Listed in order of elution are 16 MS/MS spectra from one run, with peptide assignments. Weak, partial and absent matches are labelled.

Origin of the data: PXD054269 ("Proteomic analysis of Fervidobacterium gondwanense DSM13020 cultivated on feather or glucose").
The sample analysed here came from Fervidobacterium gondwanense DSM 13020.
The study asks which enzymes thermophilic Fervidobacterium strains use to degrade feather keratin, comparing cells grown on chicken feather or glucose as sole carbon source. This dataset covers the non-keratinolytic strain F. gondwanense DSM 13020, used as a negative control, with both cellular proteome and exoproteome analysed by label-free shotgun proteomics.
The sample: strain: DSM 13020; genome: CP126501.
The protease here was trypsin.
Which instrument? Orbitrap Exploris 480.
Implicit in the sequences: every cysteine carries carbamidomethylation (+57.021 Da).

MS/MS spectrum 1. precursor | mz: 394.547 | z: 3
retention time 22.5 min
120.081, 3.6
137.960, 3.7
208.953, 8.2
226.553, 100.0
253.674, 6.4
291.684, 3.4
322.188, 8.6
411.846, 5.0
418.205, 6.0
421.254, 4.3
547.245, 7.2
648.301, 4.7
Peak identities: b3 (322.188); y3 (418.205); b4 (421.254); y4 (547.245); y5 (648.301)
Sequence: ALHVITENER (high, 99%)

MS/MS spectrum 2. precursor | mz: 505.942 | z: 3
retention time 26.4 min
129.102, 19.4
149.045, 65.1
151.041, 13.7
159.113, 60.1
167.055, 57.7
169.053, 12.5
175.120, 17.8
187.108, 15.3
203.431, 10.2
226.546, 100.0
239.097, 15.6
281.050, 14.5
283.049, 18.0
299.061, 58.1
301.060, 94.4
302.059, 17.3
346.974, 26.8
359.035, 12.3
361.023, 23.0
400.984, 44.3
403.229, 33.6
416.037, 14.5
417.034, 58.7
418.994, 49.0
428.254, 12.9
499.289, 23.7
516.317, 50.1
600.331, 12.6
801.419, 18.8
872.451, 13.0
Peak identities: y1 (175.120); y3 (403.229); b4 (428.254); b5 (499.289); y4 (516.317); b6 (600.331); b8 (801.419); b9 (872.451)
Sequence: KGELATSNAQLVER (high, 99%)

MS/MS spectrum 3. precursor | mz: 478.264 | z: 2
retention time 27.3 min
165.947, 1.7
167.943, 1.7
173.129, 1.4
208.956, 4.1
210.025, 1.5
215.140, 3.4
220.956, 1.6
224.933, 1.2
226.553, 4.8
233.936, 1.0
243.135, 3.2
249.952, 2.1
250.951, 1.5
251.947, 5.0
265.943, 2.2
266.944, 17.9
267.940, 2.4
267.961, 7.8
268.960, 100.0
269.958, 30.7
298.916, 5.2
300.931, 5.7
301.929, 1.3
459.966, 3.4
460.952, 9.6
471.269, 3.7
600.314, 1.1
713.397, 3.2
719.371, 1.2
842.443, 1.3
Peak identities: a2 (215.140); b2 (243.135); y4 (471.269); y5 (600.314); y6 (713.397); y7 (842.443)
Sequence: IEIEPAQR (fairly high, 90%)

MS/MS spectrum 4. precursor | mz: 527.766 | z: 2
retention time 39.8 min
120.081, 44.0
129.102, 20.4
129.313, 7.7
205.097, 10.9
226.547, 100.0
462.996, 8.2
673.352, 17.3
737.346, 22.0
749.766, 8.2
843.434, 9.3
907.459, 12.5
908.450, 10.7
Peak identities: Imm-F (120.081); y1-H2O (129.102); b2 (205.097); y7-CH4SO (673.352); y7 (737.346); y9 (907.459)
Sequence: FGIAVM[+15.9949]EGSK (fairly high, 90%)

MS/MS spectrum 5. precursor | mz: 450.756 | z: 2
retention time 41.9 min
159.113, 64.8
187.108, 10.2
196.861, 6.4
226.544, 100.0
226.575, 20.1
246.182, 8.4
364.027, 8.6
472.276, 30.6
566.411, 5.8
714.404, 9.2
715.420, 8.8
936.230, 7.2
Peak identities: a2 (159.113); b2 (187.108); y2 (246.182); y4 (472.276); y6 (714.404)
Sequence: SVELPEVK (fairly high, 90%)

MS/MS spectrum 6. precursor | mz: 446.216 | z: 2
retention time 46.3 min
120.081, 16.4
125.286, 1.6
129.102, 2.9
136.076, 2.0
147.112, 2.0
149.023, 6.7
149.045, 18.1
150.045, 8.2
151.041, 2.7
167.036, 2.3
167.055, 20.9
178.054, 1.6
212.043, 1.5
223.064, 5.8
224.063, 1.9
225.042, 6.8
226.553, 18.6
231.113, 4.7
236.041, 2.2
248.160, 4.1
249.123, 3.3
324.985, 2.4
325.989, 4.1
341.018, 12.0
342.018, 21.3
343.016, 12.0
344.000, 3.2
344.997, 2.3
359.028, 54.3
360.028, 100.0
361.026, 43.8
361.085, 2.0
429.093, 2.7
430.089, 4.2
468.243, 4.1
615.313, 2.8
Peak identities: Imm-F (120.081); y1-H2O (129.102); Imm-Y (136.076); y1 (147.112); y2 (248.160); a2 (249.123); y4 (468.243); y5 (615.313)
Sequence: EFFGYTK (fairly high, 90%)

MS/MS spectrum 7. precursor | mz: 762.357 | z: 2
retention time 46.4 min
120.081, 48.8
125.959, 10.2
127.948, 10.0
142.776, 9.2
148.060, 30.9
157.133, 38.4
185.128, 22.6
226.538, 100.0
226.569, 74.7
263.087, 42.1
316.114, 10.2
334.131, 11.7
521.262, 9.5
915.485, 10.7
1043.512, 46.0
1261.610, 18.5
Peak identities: Imm-F (120.081); y1 (148.060); a2 (157.133); b2 (185.128); y2 (263.087); y3-H2O (316.114); b9 (1043.512); b11 (1261.610)
Sequence: AIVM[+15.9949]RPETEFADE (fairly high, 90%)

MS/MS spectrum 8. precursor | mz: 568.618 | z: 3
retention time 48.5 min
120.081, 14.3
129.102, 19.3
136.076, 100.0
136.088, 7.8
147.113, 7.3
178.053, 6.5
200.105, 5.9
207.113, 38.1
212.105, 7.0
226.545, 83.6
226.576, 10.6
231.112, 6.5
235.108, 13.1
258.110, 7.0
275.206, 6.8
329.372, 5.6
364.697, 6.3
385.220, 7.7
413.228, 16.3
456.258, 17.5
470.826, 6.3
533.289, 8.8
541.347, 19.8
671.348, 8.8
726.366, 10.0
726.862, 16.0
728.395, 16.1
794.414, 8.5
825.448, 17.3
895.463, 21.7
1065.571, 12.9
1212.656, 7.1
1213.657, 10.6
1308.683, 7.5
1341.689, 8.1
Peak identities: Imm-F (120.081); y1-H2O (129.102); Imm-Y (136.076); y1 (147.113); int(AQ) (200.105); a2 (207.113); b2 (235.108); int(QE) (258.110); y9++ (533.289); y11++ (671.348); y12-H2O++ (726.366); y12-NH3++ (726.862); y6 (794.414); y7 (895.463); y9 (1065.571); y10 (1212.656); y10 M+1 (1213.657); y11 (1341.689)
Sequence: YAQEFGLTTNRFEK (high, 99%)

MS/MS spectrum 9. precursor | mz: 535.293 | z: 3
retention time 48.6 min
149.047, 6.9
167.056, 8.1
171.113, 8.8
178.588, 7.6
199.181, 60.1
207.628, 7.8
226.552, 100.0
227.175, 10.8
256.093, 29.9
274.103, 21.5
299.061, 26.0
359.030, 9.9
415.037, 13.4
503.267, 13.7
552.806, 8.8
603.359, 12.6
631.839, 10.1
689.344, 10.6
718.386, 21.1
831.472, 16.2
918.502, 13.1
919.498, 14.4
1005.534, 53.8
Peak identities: int(AV) (171.113); a2 (199.181); b2 (227.175); int(DSA-H2O) (256.093); int(DSA) (274.103); y9++ (503.267); y10++ (552.806); y5 (603.359); y12++ (631.839); y13++ (689.344); y6 (718.386); y7 (831.472); y8 (918.502); y8 M+1 (919.498); y9 (1005.534)
Sequence: LLDSAVSSLDSNVRK (high, 99%)

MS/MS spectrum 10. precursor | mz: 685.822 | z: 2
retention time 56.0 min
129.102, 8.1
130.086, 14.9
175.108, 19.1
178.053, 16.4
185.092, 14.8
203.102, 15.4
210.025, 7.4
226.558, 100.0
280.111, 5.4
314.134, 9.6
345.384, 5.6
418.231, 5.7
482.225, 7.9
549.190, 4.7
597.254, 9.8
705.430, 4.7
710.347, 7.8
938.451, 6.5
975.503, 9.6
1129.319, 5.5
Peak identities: y1-H2O (129.102); y1-NH3 (130.086); a2 (175.108); b2-H2O (185.092); b2 (203.102); b3-H2O (314.134); y4-CH4SO (418.231); y4 (482.225); y5 (597.254); y6 (710.347); y8 (938.451); y9-CH4SO (975.503)
Sequence: TTETDLIDSTM[+15.9949]K (fairly high, 90%)

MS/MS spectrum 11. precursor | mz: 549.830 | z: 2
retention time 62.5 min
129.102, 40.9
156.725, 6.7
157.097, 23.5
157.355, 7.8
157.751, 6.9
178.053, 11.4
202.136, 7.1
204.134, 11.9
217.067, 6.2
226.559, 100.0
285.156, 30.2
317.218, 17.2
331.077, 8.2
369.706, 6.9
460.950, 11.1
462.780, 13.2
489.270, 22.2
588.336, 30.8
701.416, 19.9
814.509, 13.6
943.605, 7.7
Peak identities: a2 (129.102); b2 (157.097); y2 (204.134); b3 (285.156); y3 (317.218); y9-H2O++ (462.780); y5 (489.270); y6 (588.336); y7 (701.416); y8 (814.509)
Sequence: GVQIIVGDLGK (high, 99%)

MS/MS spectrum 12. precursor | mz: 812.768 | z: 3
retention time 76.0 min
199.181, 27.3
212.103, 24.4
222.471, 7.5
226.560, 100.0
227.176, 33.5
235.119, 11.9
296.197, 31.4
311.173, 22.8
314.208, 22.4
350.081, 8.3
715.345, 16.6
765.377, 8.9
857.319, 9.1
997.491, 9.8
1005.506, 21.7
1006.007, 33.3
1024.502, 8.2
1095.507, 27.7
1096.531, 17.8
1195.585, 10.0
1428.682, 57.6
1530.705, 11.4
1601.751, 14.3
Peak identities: a2 (199.181); int(PN) (212.103); b2 (227.176); int(PH) (235.119); b3-H2O (296.197); int(PNV) (311.173); b3 (314.208); y14++ (765.377); y19++ (1005.506); y19++ M+1 (1006.007); y10 (1095.507); y13 (1428.682)
Sequence: LLSLPNVVATPHVGASTFEAQER (fairly high, 90%)

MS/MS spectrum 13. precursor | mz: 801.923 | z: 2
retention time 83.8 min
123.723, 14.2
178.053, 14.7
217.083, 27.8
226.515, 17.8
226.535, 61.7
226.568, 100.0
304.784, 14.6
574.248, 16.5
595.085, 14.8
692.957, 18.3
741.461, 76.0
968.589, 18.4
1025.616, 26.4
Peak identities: b2 (217.083); y7 (741.461); y9 (968.589); y10 (1025.616)
Sequence: TDVDFGNLPPLSSIK (fairly high, 90%)

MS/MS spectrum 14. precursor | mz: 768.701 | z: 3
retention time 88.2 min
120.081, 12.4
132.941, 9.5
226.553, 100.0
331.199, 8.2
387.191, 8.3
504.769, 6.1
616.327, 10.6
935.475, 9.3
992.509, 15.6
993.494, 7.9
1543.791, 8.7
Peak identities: Imm-F (120.081); y3 (331.199); y6 (616.327); y9 (935.475); y10 (992.509)
Sequence: LAAQNM[+15.9949]YFEDIGAFTGEVSPK (low, 60%) or anything else (low, 40%)

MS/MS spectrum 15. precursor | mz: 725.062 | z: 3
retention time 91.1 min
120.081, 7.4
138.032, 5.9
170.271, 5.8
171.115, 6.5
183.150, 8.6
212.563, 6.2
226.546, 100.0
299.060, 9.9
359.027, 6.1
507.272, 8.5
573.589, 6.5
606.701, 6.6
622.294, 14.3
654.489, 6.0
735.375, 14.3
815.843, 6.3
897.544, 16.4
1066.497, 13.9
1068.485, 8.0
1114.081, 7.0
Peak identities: Imm-F (120.081); b2 (171.115); y4 (507.272); y5 (622.294); y6 (735.375); b9 (897.544); y9 (1066.497)
Sequence: GITVVKAEVPLAEMLDFQGR (fairly high, 90%)

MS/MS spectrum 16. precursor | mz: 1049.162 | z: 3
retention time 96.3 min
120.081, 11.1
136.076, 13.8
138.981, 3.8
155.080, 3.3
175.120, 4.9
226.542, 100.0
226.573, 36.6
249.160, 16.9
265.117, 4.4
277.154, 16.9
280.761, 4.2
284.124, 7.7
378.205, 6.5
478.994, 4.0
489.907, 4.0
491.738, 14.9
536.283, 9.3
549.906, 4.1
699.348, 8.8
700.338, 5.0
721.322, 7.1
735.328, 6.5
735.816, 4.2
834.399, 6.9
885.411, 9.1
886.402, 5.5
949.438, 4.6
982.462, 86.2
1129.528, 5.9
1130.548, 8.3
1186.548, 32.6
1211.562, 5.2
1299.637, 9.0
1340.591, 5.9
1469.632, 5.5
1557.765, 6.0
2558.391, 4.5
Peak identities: Imm-F (120.081); Imm-Y (136.076); int(PG) (155.080); y1 (175.120); a2 (249.160); int(YT) (265.117); b2 (277.154); int(PGE) (284.124); b3 (378.205); y8++ (491.738); y4 (536.283); y5 (699.348); y7 (885.411); y8 (982.462); y9 (1129.528); y10 (1186.548); y11 (1299.637)
Sequence: LYTPEDIEHIDYVEEIGFPGEYPYTR (fairly high, 90%)